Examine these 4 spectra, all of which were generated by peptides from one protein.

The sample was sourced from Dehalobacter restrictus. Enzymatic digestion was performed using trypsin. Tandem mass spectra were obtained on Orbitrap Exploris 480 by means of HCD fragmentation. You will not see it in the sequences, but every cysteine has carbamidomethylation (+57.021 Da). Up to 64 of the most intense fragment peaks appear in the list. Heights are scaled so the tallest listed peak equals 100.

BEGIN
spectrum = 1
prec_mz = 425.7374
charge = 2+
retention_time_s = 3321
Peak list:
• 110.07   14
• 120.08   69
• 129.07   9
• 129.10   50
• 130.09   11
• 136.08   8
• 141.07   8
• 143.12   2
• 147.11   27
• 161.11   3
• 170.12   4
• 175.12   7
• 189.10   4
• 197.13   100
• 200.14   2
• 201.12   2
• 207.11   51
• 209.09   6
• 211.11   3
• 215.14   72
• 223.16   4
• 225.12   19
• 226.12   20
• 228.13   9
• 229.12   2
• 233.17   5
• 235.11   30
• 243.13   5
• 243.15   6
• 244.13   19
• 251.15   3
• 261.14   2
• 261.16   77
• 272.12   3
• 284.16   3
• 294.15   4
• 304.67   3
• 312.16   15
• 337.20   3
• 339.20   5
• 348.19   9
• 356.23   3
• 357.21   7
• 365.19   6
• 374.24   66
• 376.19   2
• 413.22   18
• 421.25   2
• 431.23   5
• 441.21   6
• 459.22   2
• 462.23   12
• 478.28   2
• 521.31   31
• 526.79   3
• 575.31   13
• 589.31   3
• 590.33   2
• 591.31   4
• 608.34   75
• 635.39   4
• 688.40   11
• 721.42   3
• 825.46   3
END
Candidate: ELSFLNK
Reliability: 99%
Could also be: none
Fragment ions:
y1	147.11
y2	261.16
y3	374.24
y4	521.31
y5	608.34
y5^2+	304.67
y6	721.42
b2	243.13
y1-18	129.10
y1-17	130.09
y2-17	244.13
y3-18	356.23
y3-17	357.21
y5-17	591.31
b2-18	225.12
b3-18	312.16
b4-18	459.22
a2	215.14
internal LN-28	200.14
internal LS	201.12
internal SF-28	207.11
internal LN	228.13
internal SF	235.11
internal LSF	348.19
internal SFLN	462.23
imm. F	120.08

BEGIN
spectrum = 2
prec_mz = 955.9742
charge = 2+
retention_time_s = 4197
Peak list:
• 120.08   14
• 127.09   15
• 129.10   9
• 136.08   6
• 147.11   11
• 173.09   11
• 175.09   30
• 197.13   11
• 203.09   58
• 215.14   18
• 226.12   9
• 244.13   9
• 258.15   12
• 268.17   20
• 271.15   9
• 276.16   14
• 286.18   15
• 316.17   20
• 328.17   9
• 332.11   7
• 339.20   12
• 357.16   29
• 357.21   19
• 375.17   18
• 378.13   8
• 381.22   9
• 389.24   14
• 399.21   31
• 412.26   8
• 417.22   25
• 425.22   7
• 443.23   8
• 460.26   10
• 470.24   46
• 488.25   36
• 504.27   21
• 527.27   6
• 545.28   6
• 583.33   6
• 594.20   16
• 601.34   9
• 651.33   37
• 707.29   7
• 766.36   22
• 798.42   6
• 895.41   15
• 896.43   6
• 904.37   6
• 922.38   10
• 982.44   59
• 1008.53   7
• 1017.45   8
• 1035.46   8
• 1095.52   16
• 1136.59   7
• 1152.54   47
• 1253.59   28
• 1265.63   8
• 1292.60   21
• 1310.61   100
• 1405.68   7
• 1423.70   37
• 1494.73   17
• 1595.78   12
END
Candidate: AMITALGTGISEDFDIEK
Reliability: 99%
Could also be: none
Fragment ions:
y1	147.11
y2	276.16
y3	389.24
y4	504.27
y5	651.33
y6	766.36
y7	895.41
y8	982.44
y9	1095.52
y10	1152.54
y11	1253.59
y12	1310.61
y13	1423.70
y14	1494.73
y15	1595.78
b2	203.09
b3	316.17
b4	417.22
b5	488.25
b6	601.34
y1-18	129.10
y2-18	258.15
y12-18	1292.60
y13-18	1405.68
b4-18	399.21
b5-18	470.24
b6-18	583.33
b9-18	798.42
a2	175.09
a5	460.26
internal TA	173.09
internal IT-18	197.13
internal IT	215.14
internal ITA-18	268.17
internal ITA	286.18
internal SED	332.11
internal DFD	378.13
imm. F	120.08

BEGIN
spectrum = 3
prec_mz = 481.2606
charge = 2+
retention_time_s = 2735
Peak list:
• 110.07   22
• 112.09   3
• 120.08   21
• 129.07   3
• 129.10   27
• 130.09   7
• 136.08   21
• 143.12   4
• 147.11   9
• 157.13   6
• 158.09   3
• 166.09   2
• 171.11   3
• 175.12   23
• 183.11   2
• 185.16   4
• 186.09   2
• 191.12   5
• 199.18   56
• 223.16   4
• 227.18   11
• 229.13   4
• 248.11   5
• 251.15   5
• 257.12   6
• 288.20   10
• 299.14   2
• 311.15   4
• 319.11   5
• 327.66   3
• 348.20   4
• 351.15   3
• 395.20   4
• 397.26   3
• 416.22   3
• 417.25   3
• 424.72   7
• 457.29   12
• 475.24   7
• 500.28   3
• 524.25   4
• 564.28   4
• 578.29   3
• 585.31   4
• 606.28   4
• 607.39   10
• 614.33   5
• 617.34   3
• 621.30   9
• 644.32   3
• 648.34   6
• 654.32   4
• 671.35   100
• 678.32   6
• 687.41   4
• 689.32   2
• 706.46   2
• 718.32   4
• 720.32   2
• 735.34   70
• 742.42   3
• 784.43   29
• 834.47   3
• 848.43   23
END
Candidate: ILGNM[Oxidation]EIR
Reliability: 99%
Could also be: none
Fragment ions:
y1	175.12
y2	288.20
y3	417.25
y4	564.28
y5	678.32
y6	735.34
y7	848.43
y7^2+	424.72
b2	227.18
y1-17	158.09
y4-64	500.28
y5-64	614.33
y6-64	671.35
y6-17	718.32
y7-64	784.43
a2	199.18
imm. R-17	112.09

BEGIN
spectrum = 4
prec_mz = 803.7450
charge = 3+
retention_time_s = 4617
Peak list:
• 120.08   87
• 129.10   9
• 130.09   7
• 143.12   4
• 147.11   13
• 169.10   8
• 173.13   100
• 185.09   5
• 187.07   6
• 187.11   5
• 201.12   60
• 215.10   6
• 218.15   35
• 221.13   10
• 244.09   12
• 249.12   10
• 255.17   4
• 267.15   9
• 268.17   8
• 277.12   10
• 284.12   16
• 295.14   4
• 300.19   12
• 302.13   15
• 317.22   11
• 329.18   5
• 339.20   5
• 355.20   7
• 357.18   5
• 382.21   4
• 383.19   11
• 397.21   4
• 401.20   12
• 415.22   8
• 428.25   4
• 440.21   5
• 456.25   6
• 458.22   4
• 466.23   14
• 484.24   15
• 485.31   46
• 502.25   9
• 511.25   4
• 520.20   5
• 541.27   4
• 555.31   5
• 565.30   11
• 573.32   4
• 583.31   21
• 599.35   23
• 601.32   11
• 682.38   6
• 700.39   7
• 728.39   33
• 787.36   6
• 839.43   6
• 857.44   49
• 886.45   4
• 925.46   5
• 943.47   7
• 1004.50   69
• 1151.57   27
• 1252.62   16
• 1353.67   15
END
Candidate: SIVDSVVGEGLTTFFEENPAVAK
Reliability: 99%
Could also be: none
Fragment ions:
y1	147.11
y2	218.15
y3	317.22
y5	485.31
y6	599.35
y7	728.39
y8	857.44
y9	1004.50
y10	1151.57
y11	1252.62
y12	1353.67
b2	201.12
b3	300.19
b4	415.22
b5	502.25
b6	601.32
b7	700.39
b9	886.45
b10	943.47
y1-18	129.10
y1-17	130.09
y8-18	839.43
b4-18	397.21
b5-18	484.24
b6-18	583.31
b7-18	682.38
b10-18	925.46
a2	173.13
a6	573.32
internal PA	169.10
internal GE	187.07
internal SV	187.11
internal VD	215.10
internal TF-28	221.13
internal EN	244.09
internal TF	249.12
internal FF-28	267.15
internal PAV	268.17
internal FE	277.12
internal VDS-18	284.12
internal FF	295.14
internal VDS	302.13
internal PAVA	339.20
internal GEGL	357.18
internal NPAV	382.21
internal VDSV	401.20
internal FEEN	520.20
imm. F	120.08

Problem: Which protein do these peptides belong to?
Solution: DNA gyrase subunit B (gyrB, A0A857DEN0).

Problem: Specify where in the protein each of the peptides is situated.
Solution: ELSFLNK (204-210), SIVDSVVGEGLTTFFEENPAVAK (358-380), ILGNMEIR (472-479), AMITALGTGISEDFDIEK (480-497).

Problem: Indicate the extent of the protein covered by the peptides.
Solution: They cover 9% of the protein, 56 of its 644 residues.